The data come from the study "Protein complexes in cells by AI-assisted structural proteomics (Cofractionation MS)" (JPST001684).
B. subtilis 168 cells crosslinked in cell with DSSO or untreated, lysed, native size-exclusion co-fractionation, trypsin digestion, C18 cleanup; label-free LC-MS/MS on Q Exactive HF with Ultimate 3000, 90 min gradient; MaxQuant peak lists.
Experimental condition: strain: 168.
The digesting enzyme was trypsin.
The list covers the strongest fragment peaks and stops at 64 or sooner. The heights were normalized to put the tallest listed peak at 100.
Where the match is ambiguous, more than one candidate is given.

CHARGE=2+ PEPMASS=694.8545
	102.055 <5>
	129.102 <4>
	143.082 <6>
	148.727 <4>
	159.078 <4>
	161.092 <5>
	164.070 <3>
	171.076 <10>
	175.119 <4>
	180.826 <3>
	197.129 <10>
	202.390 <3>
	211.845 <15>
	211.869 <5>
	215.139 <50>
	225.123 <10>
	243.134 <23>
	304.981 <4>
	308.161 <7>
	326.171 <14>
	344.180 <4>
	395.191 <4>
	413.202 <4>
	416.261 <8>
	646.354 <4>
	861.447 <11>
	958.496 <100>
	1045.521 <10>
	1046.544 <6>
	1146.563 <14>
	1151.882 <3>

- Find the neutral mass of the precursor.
  1387.694 Da, i.e. (m/z − 1.00728) × 2.

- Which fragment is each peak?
  y1 +R at 175.119; y4 +AGL at 416.261; y6 +TE at 646.354; y9 +GGT at 861.447; y10 +P at 958.496; y11 +S at 1045.521; y12 +T at 1146.563; b2 +EI at 243.134; b3 +T at 344.180; b2-H2O at 225.123; b3-H2O at 326.171; b4-H2O at 413.202; a1 at 102.055; a2 at 215.139; internal GT at 159.078

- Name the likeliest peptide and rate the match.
  EITSPGGTTEAGLR (0.99)

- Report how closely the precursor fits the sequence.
  The calculated m/z comes out at 694.8544, for an error of +0.1 ppm.

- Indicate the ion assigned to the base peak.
  The peak at m/z 958.496 is assigned to y10, which represents the last 10 residues (PGGTTEAGLR), charge 1+.

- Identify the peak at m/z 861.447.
  The signal at m/z 861.447 corresponds to y9, namely the last 9 residues (GGTTEAGLR), charge 1+.